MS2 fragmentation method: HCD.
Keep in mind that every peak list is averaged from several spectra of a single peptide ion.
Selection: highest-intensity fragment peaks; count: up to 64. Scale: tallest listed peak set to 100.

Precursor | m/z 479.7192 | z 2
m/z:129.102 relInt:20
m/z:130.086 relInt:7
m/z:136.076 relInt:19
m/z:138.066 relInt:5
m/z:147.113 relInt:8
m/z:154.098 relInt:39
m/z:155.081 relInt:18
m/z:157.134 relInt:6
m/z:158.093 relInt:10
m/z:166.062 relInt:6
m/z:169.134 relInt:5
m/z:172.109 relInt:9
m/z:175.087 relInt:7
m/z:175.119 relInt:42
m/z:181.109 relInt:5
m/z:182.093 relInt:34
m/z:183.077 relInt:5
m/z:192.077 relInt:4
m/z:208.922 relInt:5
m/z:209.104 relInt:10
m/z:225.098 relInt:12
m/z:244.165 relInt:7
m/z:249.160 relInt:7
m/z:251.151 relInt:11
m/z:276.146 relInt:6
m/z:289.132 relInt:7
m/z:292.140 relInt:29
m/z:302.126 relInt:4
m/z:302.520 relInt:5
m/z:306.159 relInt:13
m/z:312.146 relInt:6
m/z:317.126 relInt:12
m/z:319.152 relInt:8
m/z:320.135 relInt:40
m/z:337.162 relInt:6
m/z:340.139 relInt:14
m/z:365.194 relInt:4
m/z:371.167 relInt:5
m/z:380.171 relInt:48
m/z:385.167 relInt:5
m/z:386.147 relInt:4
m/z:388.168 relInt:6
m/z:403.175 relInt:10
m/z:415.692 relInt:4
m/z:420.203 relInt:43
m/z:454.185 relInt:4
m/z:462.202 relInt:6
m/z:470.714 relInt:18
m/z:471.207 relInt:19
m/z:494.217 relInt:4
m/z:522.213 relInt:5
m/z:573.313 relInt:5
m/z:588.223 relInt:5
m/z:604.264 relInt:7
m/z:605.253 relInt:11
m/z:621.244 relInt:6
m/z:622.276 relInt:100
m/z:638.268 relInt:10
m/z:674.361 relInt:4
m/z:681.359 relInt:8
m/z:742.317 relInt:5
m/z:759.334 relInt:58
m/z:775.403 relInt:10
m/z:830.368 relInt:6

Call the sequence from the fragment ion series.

The neutral mass of the precursor (m/z 479.7192, 2+) is 957.424 Da.

y-ion ladder, read starting at the C-terminus, from H2O plus a proton (19.018):
y1 175.119: +156.101 = R
y2 306.159: +131.040 = M
y3 420.203: +114.044 = N
y(n) 622.276: +202.073 = a gap that may be A + M, or C + V, or D + S (this step gives no order)
y(n) 759.334: +137.058 = H
y(n) 830.368: +71.034 = A
Gap between the last y ion and the whole peptide (MH+): 128.06 = Q

These singly charged ions give only part of the sequence: QAH[gap 202.073]NMR.

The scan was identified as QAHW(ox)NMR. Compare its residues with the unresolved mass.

202.073 = W(ox) (calculated 202.074)
Peptide mass: 957.424 Da (calculated).

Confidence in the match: very strong
Assignments:
158.093 y1-17
172.109 a2
175.119 y1
181.109 internal AH-28
182.093 b2-18
183.077 b2-17
209.104 internal AH
289.132 y2-17
306.159 y2
312.146 internal HW(ox)-28
317.126 internal W(ox)N
319.152 b3-18
320.135 b3-17
337.162 b3
340.139 internal HW(ox)
380.171 y5^2
403.175 y3-17
415.692 y6^2
420.203 y3
454.185 internal HW(ox)N
470.714 p-18^2
471.207 p-17^2
522.213 b4-17
604.264 y4-18
605.253 y4-17
622.276 y4
742.317 y5-17
759.334 y5
830.368 y6